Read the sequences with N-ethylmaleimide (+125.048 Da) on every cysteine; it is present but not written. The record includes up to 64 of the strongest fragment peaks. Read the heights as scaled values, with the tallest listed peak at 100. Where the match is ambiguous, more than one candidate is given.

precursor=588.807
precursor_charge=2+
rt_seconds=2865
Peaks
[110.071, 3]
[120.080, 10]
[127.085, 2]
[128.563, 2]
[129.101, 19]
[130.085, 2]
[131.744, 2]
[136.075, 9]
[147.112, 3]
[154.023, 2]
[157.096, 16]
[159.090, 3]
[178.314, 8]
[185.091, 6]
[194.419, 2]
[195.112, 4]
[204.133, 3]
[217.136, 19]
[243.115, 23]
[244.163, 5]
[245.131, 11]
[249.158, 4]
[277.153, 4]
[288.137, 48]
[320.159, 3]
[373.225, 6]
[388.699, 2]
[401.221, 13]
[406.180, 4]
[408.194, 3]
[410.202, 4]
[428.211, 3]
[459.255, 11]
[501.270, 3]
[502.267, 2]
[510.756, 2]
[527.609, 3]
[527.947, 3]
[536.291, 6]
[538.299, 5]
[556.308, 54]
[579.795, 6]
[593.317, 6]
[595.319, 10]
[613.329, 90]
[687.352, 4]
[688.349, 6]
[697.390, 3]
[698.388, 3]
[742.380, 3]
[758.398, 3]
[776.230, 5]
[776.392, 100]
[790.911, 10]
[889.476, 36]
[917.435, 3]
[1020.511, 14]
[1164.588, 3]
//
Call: GVMLYGPPGTGK
Est. probability: 99%
Formula: C53H85N13O15S
Share of listed intensity explained: 77%
Bonds covered: 8 of 11
Order taken from the database: G1-V2, P8-T10
Fragment assignments: y1 +K (147.112) | y2 +G (204.133) | y5 +PGT (459.255) | y6 +P (556.308) | y7 +G (613.329) | y8 +Y (776.392) | y8 2+ (388.699) | y9 +L (889.476) | y10 +M (1020.511) | b2 +GV (157.096) | b3 +M (288.137) | b4 +L (401.221) | y1-NH3 (130.085) | y6-H2O (538.299) | y7-H2O (595.319) | a2 (129.101) | a4 (373.225) | precursor-H2O 2+ (579.795) | internal PP (195.112) | internal ML-CO (217.136) | internal ML (245.131) | internal LY-CO (249.158) | internal LY (277.153) | internal MLY (408.194) | internal PPGTG (410.202) | Imm-Y (136.075)

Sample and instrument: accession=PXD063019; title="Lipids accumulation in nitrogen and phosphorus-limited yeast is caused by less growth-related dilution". Species listed for the study: Yarrowia lipolytica and Rhodotorula toruloides. Sample conditions: strain: IFO0880; material: cells; method: label-free data-dependent acquisition, Orbitrap Fusion Lumos. Enzyme: trypsin. The method of fragmentation was HCD.